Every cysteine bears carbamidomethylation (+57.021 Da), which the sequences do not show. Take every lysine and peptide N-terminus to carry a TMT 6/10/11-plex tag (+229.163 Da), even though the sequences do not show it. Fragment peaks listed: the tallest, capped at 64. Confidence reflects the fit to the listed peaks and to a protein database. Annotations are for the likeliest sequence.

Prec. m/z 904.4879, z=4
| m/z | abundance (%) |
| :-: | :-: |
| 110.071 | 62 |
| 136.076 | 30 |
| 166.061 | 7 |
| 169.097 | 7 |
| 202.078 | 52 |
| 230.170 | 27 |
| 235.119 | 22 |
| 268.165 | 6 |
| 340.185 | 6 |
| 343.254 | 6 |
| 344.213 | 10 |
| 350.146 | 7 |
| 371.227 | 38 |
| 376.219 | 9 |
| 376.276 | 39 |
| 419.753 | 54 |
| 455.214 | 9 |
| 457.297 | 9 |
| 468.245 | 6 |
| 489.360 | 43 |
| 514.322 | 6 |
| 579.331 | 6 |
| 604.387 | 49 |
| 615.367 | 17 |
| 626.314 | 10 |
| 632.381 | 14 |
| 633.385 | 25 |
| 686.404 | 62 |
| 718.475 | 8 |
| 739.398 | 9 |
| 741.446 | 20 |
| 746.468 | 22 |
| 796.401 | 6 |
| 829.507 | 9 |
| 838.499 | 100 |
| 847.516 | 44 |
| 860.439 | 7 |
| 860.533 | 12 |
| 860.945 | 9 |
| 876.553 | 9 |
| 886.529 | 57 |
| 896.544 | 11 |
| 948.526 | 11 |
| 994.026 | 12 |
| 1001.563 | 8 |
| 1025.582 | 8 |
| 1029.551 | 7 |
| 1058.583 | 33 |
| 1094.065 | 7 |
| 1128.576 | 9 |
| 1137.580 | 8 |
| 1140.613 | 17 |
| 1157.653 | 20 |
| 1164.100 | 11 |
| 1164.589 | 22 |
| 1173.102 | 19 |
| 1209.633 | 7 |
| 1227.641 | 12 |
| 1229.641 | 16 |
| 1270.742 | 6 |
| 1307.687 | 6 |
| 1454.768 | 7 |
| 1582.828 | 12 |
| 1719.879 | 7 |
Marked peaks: y1 +K 376.276, y2 +I 489.360, y3 +D 604.387, y4 +H 741.446, y4++ 371.227, y5 +P 838.499, y5++ 419.753, y6 +Y 1001.563, y7 +G 1058.583, y8 +V 1157.653, y8++ 579.331, y9 +I 1270.742, y16++ 948.526, b1 +N 344.213, b2 +L 457.297, b3 +G 514.322, b4 +T 615.367, b5 +A 686.404, b7 +PI 896.544, b8 +E 1025.582, b9 +D 1140.613, b10 +S 1227.641, b12 +IN 1454.768, b13 +Q 1582.828, b14 +H 1719.879, b17++ +PAV 994.026, b18++ +A 1029.551, b19++ +E 1094.065, b20++ +S 1137.580, b21++ +A 1173.102, b22++ +I 1229.641, b24++ +VG 1307.687, b10-H2O 1209.633, b20-H2O++ 1128.576, b21-H2O++ 1164.100, b21-NH3++ 1164.589, AP internal 169.097, HP internal 235.119, PAV internal 268.165, PIE internal 340.185, PHD internal 350.146, PIED internal 455.214, PAVAE internal 468.245, Imm-H 110.071, Imm-Y 136.076, whole tag 230.170
Possible peptides:
* NLGTAPIEDSINQHPAVAESAIVGYPHDIK, 99%
Molecular formula: C155[13C]8H258N40[15N]2O50
Share of listed intensity explained: 74%
Cleavages seen: 25 of 29
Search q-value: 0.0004
From protein: Acetate--CoA ligase (acs, A0AAD0YT04)
Position in protein: 513-542
Measured neutral mass: 3613.922 Da

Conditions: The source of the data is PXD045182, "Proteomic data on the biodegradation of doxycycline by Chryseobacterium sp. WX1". Sample source (organism): Chryseobacterium sp. P567. Experimental condition: strain: WX1; material: cells; time: 24 h; medium: doxycycline degradation medium. Digestion protease: trypsin. Data were collected with HCD fragmentation on Orbitrap Exploris 480.